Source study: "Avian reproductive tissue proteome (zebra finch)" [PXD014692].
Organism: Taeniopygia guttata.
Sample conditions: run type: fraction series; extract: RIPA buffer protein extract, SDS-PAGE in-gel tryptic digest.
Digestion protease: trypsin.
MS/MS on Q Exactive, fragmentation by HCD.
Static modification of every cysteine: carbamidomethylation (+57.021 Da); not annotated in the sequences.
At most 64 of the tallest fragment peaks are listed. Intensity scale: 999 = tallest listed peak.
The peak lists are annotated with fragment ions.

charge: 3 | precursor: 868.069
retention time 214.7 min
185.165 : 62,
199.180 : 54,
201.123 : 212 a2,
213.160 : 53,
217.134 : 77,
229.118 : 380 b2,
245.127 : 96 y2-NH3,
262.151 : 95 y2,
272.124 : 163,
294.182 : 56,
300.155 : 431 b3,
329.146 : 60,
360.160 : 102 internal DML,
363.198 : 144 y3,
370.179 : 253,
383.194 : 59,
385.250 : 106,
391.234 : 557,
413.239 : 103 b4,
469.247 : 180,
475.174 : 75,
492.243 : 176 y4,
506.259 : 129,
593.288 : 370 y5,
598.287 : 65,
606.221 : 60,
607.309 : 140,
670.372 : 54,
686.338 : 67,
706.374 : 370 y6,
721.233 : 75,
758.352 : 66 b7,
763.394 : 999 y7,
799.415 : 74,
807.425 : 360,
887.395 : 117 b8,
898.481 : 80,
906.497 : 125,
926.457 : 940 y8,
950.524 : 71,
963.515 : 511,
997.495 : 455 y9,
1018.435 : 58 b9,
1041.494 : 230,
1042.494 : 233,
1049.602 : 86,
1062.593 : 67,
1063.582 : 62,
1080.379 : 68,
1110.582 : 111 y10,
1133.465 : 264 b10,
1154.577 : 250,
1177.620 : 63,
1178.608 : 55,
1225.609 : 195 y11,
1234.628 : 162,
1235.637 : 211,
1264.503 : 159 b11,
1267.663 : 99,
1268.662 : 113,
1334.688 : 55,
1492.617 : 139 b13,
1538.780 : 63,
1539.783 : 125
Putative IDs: {"LDAITDEEMDMLDLAYGLTETSR": "99%"}
Modifications: none; Formula: C109H176N26O43S2; Bond coverage: 18 of 22; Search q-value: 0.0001; Protein match: Adrenal ferredoxin (H0ZLY5); Species: Taeniopygia guttata; Residues whose order the peaks leave open: L1-D2, T5-E7, S22-R23